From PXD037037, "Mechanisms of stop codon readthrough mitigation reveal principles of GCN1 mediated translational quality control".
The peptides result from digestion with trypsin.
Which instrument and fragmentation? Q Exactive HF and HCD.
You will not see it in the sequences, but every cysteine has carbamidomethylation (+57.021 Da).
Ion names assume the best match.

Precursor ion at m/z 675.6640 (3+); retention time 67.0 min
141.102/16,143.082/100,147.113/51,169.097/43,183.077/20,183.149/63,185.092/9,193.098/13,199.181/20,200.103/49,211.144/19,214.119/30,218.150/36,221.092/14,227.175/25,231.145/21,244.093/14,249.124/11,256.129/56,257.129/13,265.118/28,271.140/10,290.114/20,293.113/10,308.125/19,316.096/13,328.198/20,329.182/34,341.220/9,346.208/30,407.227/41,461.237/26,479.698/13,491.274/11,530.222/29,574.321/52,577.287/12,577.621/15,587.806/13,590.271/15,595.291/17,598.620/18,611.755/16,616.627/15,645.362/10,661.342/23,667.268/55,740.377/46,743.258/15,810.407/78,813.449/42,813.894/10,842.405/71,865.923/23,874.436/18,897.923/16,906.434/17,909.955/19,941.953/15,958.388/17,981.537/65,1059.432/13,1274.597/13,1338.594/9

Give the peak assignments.
y1 at 147.113 | y2 at 218.150 | y3 at 346.208 | y4 at 461.237 | y5 at 574.321 | y10^2 at 587.806 | y11^2 at 661.342 | y13^2 at 740.377 | y14^2 at 813.894 | y15^2 at 842.405 | y16^2 at 906.434 | y17^2 at 941.953 | b2 at 143.082 | b3 at 214.119 | y3-H2O at 328.198 | y3-NH3 at 329.182 | y15-CH4SO^2 at 810.407 | y16-CH4SO^2 at 874.436 | y16-NH3^2 at 897.923 | y17-CH4SO^2 at 909.955 | int AAQ at 271.140

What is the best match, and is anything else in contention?
AAAQGM(+15.99)GTFSREEVLDQAK
ID confidence: near certain
Not ruled out: none in contention

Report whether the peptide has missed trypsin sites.
Number missed: 1, directly after R11.